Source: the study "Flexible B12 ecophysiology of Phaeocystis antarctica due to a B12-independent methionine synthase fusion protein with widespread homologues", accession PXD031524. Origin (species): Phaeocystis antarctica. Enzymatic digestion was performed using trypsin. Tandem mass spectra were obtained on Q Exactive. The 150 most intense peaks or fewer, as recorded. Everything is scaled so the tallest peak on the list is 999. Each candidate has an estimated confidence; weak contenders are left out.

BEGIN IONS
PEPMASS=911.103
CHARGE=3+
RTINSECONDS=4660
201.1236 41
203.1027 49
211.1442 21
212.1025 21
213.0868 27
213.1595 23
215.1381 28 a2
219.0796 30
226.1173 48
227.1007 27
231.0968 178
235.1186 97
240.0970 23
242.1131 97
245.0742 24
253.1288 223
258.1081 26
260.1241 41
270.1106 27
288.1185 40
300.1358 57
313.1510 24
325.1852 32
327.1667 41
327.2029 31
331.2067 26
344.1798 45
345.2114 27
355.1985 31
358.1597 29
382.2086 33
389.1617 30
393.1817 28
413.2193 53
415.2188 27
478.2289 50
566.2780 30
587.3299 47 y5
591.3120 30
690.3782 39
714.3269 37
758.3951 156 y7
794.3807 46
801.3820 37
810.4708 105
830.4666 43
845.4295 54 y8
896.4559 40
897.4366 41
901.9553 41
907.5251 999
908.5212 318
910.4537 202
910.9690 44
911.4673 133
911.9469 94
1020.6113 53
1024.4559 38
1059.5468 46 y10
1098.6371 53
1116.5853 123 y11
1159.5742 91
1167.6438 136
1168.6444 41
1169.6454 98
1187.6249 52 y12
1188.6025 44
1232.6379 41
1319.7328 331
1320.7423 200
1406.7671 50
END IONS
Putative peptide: EIMEHVAPAGSMYQAGTLSGNPLAMR
Estimated confidence: possible, 60%
Precursor neutral mass: 2730.287 Da